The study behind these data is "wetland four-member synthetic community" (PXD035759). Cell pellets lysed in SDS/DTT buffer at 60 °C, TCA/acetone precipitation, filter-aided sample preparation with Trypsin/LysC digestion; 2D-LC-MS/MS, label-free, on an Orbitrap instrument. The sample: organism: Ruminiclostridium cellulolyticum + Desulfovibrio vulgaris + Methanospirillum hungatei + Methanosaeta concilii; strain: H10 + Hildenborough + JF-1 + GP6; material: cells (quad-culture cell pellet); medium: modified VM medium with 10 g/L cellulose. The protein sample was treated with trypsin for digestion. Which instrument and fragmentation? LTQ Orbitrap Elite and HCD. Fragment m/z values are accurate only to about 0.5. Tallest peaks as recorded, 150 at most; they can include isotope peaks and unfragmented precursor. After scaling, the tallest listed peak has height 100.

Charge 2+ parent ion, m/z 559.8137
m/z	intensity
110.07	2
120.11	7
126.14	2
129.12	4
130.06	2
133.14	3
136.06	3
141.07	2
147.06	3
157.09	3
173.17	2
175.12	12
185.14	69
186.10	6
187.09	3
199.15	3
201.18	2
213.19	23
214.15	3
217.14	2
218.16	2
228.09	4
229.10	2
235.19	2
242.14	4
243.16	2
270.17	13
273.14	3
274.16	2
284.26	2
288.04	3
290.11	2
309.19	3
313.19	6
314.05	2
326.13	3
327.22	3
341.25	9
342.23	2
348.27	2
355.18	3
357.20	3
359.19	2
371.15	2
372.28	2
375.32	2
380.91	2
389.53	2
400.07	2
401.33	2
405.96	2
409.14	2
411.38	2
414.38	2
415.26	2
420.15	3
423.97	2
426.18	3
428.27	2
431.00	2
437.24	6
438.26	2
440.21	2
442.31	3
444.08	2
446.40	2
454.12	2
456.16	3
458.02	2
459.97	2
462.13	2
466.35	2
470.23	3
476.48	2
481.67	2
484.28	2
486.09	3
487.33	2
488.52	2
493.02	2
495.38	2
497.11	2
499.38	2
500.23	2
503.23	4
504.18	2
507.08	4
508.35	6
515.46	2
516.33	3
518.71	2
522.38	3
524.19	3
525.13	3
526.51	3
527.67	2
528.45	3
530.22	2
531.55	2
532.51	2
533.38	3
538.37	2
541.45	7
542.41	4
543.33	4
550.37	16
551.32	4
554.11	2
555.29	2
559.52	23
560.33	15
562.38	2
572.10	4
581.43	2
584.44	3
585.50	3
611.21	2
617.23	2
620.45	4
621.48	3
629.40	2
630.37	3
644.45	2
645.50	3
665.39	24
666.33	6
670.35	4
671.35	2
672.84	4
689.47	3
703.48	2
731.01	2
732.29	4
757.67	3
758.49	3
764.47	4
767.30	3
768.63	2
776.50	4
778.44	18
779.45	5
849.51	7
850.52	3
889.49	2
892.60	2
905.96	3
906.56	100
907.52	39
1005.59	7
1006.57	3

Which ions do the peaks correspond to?
175.12	y1 +R
290.11	y2 +D
437.24	y3 +F
550.37	y4 +I
665.39	y5 +D
778.44	y6 +I
849.51	y7 +A
906.56	y8 +G
1005.59	y9 +V
213.19	b2 +LV
270.17	b3 +G
341.25	b4 +A
273.14	y2-NH3
185.14	a2
120.11	imm(F)
438.26	y3+i
666.33	y5+i
779.45	y6+i
850.52	y7+i
907.52	y8+i
1006.57	y9+i

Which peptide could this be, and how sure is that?
* LVGAIDIFDR - 99%

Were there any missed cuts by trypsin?
Zero missed sites.

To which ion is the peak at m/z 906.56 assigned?
m/z 906.56 is assigned as y8, that is, the last 8 residues (GAIDIFDR), charge 1+.